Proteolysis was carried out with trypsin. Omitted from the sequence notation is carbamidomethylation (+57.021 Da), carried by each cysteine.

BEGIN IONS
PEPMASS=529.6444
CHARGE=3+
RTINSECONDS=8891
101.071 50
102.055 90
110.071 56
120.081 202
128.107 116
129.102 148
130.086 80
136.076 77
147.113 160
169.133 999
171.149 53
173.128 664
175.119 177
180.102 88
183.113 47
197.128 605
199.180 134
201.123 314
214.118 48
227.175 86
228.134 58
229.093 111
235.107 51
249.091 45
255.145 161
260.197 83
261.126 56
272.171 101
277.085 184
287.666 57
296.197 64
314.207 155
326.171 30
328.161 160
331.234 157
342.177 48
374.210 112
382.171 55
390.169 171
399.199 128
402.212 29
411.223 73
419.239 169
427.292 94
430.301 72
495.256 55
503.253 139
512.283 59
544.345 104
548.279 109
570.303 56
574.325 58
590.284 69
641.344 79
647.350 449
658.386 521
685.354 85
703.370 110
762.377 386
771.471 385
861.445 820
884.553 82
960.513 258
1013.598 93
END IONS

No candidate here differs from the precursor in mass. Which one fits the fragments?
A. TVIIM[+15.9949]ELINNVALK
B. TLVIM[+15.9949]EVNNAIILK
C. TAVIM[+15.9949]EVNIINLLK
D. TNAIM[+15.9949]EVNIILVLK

Chosen: A (TVIIM[+15.9949]ELINNVALK).

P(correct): 0.99
Assignments: a2 (173.128), y6 (658.386), y7 (771.471), b2 (201.123), int IM[+15.9949]E (390.169), y1 (147.113), int NNV (328.161), y3 (331.234), b3 (314.207), y1-18 (129.102), int IIM[+15.9949]E (503.253), int NNVA (399.199), int IIM[+15.9949] (374.210), b6 (703.370), y5 (544.345), b4 (427.292), y9 (1013.598), imm. E (102.055), b6-18 (685.354), y2 (260.197), y8 (884.553), y1-17 (130.086), y4 (430.301), b3-18 (296.197), b5 (574.325), int INN (342.177), b2-18 (183.113)